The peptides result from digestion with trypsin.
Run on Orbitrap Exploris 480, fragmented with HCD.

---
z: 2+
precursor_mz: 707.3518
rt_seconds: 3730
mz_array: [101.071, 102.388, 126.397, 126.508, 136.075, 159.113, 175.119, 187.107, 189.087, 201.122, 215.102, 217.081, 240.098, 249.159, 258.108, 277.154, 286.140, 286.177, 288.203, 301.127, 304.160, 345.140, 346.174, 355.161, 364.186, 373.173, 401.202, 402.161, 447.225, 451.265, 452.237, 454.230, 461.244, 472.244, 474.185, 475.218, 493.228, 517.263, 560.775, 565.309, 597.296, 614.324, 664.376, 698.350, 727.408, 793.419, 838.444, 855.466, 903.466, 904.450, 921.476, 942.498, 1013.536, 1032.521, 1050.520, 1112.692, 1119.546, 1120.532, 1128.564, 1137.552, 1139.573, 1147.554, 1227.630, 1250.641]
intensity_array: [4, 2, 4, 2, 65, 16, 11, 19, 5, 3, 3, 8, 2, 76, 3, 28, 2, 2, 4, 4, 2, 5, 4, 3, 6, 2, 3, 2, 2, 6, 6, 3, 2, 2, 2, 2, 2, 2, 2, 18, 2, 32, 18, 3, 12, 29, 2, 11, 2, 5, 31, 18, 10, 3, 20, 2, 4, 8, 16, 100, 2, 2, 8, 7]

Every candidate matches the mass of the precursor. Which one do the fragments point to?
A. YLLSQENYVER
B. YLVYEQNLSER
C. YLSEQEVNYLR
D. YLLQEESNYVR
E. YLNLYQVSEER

C
Number of matched b and y ions: 5 for A, 5 for B, 14 for C, 4 for D and 5 for E.

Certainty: 99%
Fragment assignments:
175.12: y1
288.20: y2
451.27: y3
565.31: y4
664.38: y5
793.42: y6
921.48: y7
461.24: y7^2
1050.52: y8
1137.55: y9
1250.64: y10
277.15: b2
364.19: b3
493.23: b4
903.47: y7-H2O
904.45: y7-NH3
452.24: y7-H2O^2
1119.55: y9-H2O
1120.53: y9-NH3
346.17: b3-H2O
475.22: b4-H2O
249.16: a2
698.35: precursor-H2O^2
189.09: internal-SE-CO
201.12: internal-LS
217.08: internal-SE
240.10: internal-EQ-H2O
258.11: internal-EQ
345.14: internal-SEQ
474.19: internal-SEQE
101.07: Imm-Q
136.08: Imm-Y
Likely co-fragmented peptide: SVVDASQLPNVER, charge 2, m/z 707.37; its peaks: b2 187.11, b3 286.18, y2 304.16, b4 401.20, y5 614.32, y6 727.41, y7 855.47, y8 942.50, y9 1013.54, y10 1128.56, y11 1227.63